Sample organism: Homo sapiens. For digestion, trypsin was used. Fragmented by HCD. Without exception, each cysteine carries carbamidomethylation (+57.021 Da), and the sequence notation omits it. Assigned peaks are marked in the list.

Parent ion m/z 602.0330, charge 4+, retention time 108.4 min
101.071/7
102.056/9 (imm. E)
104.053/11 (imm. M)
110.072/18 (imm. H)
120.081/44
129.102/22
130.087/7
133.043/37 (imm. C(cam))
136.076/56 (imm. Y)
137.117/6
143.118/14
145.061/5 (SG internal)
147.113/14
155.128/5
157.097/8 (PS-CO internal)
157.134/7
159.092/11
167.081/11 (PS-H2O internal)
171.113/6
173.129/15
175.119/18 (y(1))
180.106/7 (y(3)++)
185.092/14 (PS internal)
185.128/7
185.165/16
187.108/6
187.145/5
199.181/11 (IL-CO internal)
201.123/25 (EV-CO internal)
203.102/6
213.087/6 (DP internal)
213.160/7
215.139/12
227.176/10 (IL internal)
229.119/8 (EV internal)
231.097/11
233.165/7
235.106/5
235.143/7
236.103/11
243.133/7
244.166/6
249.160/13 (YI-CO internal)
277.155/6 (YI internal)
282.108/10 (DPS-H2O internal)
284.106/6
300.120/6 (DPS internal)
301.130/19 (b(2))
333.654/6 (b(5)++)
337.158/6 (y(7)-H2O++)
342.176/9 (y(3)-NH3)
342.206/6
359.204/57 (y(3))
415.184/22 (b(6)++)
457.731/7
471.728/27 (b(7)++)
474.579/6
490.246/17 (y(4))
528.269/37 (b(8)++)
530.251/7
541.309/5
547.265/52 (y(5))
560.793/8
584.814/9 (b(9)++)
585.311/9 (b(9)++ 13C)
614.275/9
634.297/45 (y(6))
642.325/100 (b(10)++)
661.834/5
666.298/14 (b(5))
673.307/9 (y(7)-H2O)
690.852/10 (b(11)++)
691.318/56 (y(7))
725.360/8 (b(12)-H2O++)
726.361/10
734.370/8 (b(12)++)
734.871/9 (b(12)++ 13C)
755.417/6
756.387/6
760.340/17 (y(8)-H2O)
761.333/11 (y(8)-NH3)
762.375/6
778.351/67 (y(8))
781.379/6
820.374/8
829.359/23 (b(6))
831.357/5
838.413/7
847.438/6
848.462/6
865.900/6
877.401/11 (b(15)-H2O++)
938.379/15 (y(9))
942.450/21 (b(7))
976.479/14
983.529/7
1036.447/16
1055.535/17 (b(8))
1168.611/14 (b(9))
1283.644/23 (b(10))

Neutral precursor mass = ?
First m/z − 1.00728, then × 4: 2404.103 Da.

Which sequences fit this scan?
YHEVHYILLDPSCSGSGMPSR
Match confidence: 0.99

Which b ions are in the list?
b2, b5, b6, b7, b8, b9, b10, b11 and b12.

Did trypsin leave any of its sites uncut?
No missed sites.

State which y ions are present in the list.
y1, y3, y4, y5, y6, y7, y8 and y9.

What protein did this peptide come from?
28S rRNA (cytosine-C(5))-methyltransferase (NSUN5, Q96P11), residues 296 to 316.